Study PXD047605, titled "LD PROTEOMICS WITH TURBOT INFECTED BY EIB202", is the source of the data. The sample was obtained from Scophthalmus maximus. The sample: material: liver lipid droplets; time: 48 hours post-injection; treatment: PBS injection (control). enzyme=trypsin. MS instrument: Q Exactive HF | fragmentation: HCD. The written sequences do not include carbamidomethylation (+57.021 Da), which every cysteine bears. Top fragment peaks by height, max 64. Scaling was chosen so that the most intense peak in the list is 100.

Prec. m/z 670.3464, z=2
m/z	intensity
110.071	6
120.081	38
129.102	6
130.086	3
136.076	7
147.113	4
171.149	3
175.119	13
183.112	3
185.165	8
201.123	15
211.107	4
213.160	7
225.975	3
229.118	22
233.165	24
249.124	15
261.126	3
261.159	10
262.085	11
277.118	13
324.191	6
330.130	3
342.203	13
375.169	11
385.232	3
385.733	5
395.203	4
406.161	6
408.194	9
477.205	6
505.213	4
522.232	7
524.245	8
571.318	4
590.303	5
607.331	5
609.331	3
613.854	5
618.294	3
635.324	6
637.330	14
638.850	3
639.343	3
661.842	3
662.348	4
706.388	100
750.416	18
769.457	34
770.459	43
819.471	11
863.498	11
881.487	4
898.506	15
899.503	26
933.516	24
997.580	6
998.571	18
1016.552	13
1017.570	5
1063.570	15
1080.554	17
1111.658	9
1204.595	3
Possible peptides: {"FEEALLLEYGR": 0.99}
Elemental formula: C62H94N14O19; Calculated monoisotopic mass: 1338.6820 Da
Fragment ions: 120.081 [Imm-F], 136.076 [Imm-Y], 175.119 [y1+], 249.124 [a2+], 277.118 [b2+], 330.130 [int. EEA], 395.203 [y3+], 406.161 [b3+], 524.245 [y4+], 637.330 [y5+], 661.842 [precursor-NH3++], 662.348 [precursor-NH3++ iso1], 750.416 [y6+], 863.498 [y7+], 1063.570 [y9+]